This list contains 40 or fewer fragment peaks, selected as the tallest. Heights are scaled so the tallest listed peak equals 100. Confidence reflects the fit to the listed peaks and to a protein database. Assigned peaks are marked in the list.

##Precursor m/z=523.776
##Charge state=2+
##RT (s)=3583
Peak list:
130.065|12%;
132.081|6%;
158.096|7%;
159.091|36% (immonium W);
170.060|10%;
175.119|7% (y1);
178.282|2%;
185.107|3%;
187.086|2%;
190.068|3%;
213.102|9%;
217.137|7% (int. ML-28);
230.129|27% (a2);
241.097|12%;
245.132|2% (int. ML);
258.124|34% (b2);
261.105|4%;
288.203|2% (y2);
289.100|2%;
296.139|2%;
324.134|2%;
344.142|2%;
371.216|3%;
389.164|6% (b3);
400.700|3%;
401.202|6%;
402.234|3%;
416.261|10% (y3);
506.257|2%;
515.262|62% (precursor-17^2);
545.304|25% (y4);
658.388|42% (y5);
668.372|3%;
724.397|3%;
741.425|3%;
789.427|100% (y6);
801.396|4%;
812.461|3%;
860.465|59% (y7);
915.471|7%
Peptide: WAMLEQIR (confidence 99%)
Molecular formula: C47H75N13O12S; Intensity explained: 78%; Bonds covered: 7 of 7; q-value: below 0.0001; Source protein: Dual E2 ubiquitin-conjugating enzyme/E3 ubiquitin-protein ligase BIRC6 (BIRC6, Q9NR09); Protein positions: 4738-4745; Taxon: Homo sapiens; Precursor neutral mass: 1045.537 Da; Order not shown by the fragments: none

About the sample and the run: Taxon: Homo sapiens. Sample details: strain: U2OS; material: cells; genotype: overexpression of TMEM55B-GFP; extract: GFP immunoprecipitation, gel bands. Digest: trypsin. Spectra were recorded on Orbitrap Fusion Lumos using HCD fragmentation.